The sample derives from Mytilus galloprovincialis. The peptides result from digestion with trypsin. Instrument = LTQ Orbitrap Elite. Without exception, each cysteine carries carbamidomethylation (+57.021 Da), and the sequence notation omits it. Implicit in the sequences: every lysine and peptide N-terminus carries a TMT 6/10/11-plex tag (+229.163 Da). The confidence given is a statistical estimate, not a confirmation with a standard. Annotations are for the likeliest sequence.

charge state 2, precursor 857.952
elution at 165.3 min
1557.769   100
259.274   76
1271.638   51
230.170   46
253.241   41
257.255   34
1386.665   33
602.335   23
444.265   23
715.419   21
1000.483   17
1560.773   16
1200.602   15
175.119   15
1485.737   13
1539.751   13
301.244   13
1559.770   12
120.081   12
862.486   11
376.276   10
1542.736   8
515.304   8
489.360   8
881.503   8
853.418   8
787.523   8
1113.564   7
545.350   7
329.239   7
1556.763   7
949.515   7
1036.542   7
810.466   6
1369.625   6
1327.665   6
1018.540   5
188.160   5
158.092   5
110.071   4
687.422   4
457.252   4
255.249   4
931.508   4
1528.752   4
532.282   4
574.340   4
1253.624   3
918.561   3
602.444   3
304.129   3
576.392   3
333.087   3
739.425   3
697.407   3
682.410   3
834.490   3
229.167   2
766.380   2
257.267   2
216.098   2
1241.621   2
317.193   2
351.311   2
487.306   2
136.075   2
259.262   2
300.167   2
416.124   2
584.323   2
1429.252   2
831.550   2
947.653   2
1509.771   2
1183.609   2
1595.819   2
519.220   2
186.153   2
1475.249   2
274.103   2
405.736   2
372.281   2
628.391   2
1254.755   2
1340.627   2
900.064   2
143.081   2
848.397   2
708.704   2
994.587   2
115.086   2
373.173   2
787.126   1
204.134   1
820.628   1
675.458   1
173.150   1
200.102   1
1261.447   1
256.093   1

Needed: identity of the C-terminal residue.
That is arginine (R).

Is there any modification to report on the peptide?
No, nothing to report.

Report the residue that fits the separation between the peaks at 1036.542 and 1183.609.
That is a gap of 147.067, so it matches phenylalanine (F) (residue mass 147.068).

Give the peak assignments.
y1 175.12; y3 317.19; y6 532.28; y8 766.38; y9 853.42; y10 1000.48; y11 1113.56; y12 1200.60; y13 1271.64; y14 1386.67; b1 329.24; b2 444.27; b3 515.30; b4 602.34; b5 715.42; b6 862.49; b7 949.52; b8 1036.54; b9 1183.61; b11 1327.67; y1-NH3 158.09; y3-NH3 300.17; y13-H2O 1253.62; b4-H2O 584.32; b5-H2O 697.41; b7-H2O 931.51; b8-H2O 1018.54; a1 301.24; a3 487.31; a4 574.34; a5 687.42; a6 834.49; int GAA 200.10; int SGA 216.10; int DAS-H2O 256.09; int DAS 274.10; F immonium 120.08; whole tag 230.17

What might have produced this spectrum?
VDASIFSSFSGAAAR
Est. probability: 0.99
Could also be: none close

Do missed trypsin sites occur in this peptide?
Missed sites: 0.

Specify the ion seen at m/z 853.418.
The ion y9 accounts for m/z 853.418: the last 9 residues (SSFSGAAAR), charge 1+.

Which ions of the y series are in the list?
y1, y3, y6, y8, y9, y10, y11, y12, y13 and y14.

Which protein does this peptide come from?
Peroxidase (MGAL_10B059459, A0A8B6GSJ9), residues 341 to 355.